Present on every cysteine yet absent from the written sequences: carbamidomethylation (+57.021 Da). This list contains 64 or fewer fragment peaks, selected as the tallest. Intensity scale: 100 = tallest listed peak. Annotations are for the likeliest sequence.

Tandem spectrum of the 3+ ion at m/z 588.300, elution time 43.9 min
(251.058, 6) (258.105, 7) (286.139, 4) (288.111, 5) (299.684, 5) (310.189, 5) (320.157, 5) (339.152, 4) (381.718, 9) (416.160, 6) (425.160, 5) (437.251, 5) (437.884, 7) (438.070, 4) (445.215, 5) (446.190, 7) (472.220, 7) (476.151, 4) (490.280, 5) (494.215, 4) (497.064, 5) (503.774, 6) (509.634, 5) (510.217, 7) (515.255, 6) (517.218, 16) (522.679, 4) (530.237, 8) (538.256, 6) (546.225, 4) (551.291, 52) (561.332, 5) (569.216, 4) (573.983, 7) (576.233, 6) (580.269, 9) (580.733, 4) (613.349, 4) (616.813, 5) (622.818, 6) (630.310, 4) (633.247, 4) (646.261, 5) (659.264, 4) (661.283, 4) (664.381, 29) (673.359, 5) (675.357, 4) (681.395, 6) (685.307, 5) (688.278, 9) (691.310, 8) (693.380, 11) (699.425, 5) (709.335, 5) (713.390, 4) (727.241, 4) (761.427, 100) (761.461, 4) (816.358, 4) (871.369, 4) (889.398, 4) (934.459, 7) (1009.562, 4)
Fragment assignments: 437.25 y3 +YVR; 551.29 y5 +GG; 664.38 y6 +L; 761.43 y7 +P; 286.14 b3 +GVE; 472.22 b4 +W; 889.40 b8; 871.37 b8-18; 446.19 int. WCV
Proposed peptides:
1. GVEWCVASIPLGGYVR, possible, 45%
2. GVEWCVASLPLGGYVR, possible, 45%
These differ only by I and L, which have the same mass.

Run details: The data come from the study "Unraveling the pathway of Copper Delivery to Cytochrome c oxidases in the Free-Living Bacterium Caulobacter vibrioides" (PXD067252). The sample was taken from Caulobacter vibrioides NA1000. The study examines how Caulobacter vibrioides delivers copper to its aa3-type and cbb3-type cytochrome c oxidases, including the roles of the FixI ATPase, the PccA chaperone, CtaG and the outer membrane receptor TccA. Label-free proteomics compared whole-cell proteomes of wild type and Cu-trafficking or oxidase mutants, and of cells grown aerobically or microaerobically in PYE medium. Recorded for this sample: strain: NA1000; material: whole cells. The proteins were cleaved with trypsin. Mass spectrometer: timsTOF Pro.